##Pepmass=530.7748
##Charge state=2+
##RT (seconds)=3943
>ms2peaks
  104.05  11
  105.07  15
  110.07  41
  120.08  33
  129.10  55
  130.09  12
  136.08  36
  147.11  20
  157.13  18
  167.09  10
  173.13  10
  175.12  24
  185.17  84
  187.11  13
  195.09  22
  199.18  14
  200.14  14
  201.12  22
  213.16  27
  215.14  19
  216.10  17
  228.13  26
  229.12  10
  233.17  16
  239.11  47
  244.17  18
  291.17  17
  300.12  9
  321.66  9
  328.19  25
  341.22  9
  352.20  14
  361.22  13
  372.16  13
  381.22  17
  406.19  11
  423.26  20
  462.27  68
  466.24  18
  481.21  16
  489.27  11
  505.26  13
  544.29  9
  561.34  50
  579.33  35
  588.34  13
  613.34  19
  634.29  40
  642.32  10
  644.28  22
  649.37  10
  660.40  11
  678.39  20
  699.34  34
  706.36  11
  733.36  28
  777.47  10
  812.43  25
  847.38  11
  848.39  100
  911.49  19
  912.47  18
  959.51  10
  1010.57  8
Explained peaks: 175.12 [y1 +R] | 634.29 [y5] | 733.36 [y6 +V] | 848.39 [y7 +D] | 213.16 [b2 +VI] | 328.19 [b3 +D] | 185.17 [a2]
Ranked matches:
  VIDVGSEWR [99%]
PTMs: none
Formula: C47H73N13O15
Error: +0.1 ppm
Organism: Mus musculus
Observed mass: 1059.535 Da
Residues the ladder does not order: V1-I2, G5-W8

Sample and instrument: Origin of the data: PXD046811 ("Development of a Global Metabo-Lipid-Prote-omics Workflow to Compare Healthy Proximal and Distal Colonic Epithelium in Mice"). Sample organism: Mus musculus. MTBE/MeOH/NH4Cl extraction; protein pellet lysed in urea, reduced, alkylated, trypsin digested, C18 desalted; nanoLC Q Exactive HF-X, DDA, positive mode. Digest: trypsin. The instrument in this experiment was Q Exactive HF-X; ions were fragmented by HCD.